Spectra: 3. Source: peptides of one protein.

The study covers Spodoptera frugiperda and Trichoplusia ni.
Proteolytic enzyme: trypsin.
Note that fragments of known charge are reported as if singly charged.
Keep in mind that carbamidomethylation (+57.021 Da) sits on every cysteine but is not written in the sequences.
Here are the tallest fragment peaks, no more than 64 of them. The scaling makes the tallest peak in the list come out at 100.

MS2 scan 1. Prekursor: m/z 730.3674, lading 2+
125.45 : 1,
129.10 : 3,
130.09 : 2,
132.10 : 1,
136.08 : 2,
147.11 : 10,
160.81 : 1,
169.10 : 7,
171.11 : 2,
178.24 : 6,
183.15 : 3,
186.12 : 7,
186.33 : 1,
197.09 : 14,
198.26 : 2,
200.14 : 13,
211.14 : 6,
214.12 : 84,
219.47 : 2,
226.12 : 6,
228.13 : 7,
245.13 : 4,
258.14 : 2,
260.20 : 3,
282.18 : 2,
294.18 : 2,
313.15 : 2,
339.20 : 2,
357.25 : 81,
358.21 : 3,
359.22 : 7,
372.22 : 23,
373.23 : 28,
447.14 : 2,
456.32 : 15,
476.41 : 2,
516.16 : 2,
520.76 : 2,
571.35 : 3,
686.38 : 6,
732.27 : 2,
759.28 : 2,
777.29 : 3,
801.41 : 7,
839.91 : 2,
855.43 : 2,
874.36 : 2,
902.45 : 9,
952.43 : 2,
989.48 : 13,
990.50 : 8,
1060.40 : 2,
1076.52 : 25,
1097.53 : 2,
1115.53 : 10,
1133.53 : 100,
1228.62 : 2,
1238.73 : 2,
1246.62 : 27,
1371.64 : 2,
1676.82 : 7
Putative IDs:
* VNIGSSTDDDVPLK, 99%
Peak assignments: 1133.53 is y11, 214.12 is b2, 357.25 is y3, 1246.62 is y12, 1076.52 is y10, 456.32 is y4, 197.09 is b2-NH3, 989.48 is y9, 200.14 is internal-NI-CO, 147.11 is y1, 1115.53 is y11-H2O, 902.45 is y8, 228.13 is internal-NI, 801.41 is y7, 186.12 is a2, 686.38 is y6, 211.14 is internal-PL, 183.15 is internal-PL-CO, 129.10 is y1-H2O, 260.20 is y2, 571.35 is y5, 1228.62 is y12-H2O, 171.11 is internal-IG, 258.14 is internal-IGS, 130.09 is y1-NH3

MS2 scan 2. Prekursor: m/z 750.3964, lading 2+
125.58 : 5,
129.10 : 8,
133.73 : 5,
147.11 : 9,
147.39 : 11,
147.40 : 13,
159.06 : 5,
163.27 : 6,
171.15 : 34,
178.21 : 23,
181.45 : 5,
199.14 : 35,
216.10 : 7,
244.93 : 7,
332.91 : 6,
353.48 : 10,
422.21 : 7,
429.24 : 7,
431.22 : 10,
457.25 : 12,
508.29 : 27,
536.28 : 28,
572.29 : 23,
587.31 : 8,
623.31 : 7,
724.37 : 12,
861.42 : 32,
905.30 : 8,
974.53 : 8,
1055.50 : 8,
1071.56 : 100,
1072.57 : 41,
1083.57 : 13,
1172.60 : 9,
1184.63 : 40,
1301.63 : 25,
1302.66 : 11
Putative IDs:
* VVETPIHTDVSFR, 99%
Peak assignments: 1071.56 is y9, 199.14 is b2, 171.15 is a2, 861.42 is y7, 536.28 is y9++, 508.29 is y4, 1301.63 is y11, 724.37 is y6, 431.22 is y7++, 1172.60 is y10, 429.24 is b4, 623.31 is y5, 422.21 is y7-H2O++

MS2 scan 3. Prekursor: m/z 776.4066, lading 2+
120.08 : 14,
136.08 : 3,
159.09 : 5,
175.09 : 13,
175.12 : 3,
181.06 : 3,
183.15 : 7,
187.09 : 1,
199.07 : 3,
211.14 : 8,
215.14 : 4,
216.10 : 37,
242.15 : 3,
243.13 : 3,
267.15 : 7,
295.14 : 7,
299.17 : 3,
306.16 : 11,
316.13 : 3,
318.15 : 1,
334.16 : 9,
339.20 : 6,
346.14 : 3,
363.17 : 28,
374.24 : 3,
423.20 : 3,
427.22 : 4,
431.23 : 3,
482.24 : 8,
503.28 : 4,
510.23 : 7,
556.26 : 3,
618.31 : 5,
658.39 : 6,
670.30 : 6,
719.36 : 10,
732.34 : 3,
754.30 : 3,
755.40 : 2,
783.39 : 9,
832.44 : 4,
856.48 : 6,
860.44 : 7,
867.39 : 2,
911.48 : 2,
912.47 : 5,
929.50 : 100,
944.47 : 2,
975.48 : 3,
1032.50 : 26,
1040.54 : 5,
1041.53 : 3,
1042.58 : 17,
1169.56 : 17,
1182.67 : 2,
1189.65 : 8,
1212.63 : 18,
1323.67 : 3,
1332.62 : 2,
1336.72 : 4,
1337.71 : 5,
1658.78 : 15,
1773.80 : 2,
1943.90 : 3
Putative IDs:
* SQFFIPITDENLK, 99%
Peak assignments: 929.50 is y8, 216.10 is b2, 363.17 is b3, 1032.50 is b9-NH3, 1042.58 is y9, 120.08 is immonium F, 719.36 is y6, 1189.65 is y10, 482.24 is a4, 211.14 is internal-IP, 295.14 is internal-FF, 183.15 is internal-IP-CO, 510.23 is b4, 267.15 is internal-FF-CO, 670.30 is internal-PITDEN, 912.47 is y8-NH3, 618.31 is y5, 1336.72 is y11, 503.28 is y4, 215.14 is internal-IT, 427.22 is internal-PITD, 832.44 is y7, 374.24 is y3, 423.20 is internal-QFF, 346.14 is b3-NH3, 556.26 is internal-PITDE, 199.07 is b2-NH3, 911.48 is y8-H2O

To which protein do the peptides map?
Uncharacterized protein LOC113494697 (LOC113494697, A0A7E5VL53, Trichoplusia ni).